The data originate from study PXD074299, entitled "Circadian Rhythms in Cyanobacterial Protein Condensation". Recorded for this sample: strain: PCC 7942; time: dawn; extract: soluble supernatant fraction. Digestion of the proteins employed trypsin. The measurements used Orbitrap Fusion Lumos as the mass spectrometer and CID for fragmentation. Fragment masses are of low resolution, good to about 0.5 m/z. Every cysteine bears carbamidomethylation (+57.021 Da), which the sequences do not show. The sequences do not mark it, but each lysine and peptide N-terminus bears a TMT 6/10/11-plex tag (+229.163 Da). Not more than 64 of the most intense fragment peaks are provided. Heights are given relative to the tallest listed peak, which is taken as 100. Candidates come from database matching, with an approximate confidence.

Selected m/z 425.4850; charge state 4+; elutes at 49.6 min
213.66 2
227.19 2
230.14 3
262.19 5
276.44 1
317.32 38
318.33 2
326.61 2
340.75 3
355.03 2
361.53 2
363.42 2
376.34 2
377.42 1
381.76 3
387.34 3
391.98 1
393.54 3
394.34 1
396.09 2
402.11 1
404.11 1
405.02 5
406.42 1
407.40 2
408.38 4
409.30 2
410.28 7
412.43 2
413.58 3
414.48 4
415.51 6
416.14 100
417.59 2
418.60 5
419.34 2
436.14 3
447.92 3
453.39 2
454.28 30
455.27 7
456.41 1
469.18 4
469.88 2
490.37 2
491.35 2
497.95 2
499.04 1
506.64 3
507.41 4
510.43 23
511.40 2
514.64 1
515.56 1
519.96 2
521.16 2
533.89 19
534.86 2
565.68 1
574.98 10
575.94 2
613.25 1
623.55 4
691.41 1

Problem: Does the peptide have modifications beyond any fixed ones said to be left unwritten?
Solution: None.

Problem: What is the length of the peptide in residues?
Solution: Peptide length = 11 residues.

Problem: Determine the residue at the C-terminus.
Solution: Lysine, written K.

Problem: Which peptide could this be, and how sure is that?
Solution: SHPEGAEETRK
Probability correct: 0.99

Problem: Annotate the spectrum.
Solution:
* 510.43 = y7^2
* 574.98 = y8^2
* 623.55 = y9^2
* 416.14 = y9^3
* 454.28 = b2
* 469.18 = b7^2
* 533.89 = b8^2
* 317.32 = b1 or y3^2
* 455.27 = b2 iso1

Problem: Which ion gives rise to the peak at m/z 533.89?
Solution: m/z 533.89 is assigned as b8^2, that is, the first 8 residues (SHPEGAEE), charge 2+.